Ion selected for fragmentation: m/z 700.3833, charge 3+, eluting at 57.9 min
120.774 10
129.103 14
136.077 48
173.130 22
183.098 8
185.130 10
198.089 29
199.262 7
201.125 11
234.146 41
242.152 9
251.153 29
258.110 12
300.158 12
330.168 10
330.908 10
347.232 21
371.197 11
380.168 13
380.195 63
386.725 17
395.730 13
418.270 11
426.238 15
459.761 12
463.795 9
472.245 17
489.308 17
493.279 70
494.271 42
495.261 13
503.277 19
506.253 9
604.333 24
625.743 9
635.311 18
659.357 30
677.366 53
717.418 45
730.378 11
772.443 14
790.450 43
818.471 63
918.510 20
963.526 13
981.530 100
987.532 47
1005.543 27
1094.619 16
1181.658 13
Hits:
#1 LHEIPSLQSIYTLDAAISK: secure
Calculated monoisotopic mass: 2098.1310 Da; Error: -1.4 ppm; Explained intensity: 85%; Bonds covered: 15 of 18; Specificity: one end was not made by the enzyme
Assignments:
mz,ion
129.103,y1-H2O
136.077,Imm-Y
185.130,int. AI
201.125,y4-NH3++
234.146,y2
242.152,int. LQ
251.153,b2
258.110,int. DAA
300.158,int. LDA
330.168,int. TLD
347.232,y3
371.197,int. LDAA
380.195,b3
386.725,b7-H2O++
395.730,b7++
418.270,y4
426.238,int. PSLQ
459.761,b8++
489.308,y5
493.279,b4
494.271,b9-H2O++
503.277,b9++
604.333,y6
659.357,b6-H2O
677.366,b6
717.418,y7
772.443,b7-H2O
790.450,b7
818.471,y8
918.510,b8
963.526,y9-H2O
981.530,y9
987.532,b9-H2O
1005.543,b9
1094.619,y10
1181.658,y11

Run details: Enzymatic digestion was performed using trypsin. Instrument used: Orbitrap Exploris 480. Fragmentation used: HCD.